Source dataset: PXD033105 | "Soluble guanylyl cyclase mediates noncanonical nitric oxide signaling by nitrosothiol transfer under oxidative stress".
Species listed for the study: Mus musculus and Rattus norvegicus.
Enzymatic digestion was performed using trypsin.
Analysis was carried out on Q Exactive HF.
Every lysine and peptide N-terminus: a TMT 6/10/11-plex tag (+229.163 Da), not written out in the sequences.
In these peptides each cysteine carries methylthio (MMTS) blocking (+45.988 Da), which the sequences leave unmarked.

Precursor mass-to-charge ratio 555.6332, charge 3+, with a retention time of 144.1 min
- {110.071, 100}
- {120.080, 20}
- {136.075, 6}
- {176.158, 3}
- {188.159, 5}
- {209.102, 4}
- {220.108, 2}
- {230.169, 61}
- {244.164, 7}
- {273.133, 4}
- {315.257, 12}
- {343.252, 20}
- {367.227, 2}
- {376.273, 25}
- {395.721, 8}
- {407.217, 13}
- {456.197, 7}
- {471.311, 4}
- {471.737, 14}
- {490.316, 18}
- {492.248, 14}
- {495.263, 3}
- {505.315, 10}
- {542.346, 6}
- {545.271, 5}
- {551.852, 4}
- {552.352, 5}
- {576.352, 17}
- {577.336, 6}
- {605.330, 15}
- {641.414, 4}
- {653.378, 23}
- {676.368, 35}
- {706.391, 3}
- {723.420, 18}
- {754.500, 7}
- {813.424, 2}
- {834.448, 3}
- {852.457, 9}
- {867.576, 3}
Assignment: ICLAHEFAEK, near certain
Calculated mass: 1663.8832 Da | Error: -3.2 ppm | Bond coverage: 9 of 9 | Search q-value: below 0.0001
Fragment ions: 110.071 imm. H, 120.080 imm. F, 209.102 int. AH, 230.169 whole tag, 315.257 a1, 343.252 b1, 376.273 y1, 407.217 b5^2, 471.737 b6^2, 492.248 b2, 495.263 y6^2, 505.315 y2, 545.271 b7^2, 576.352 y3, 577.336 a3, 605.330 b3, 676.368 b4, 706.391 y4-NH3, 723.420 y4, 813.424 b5, 834.448 y5-H2O, 852.457 y5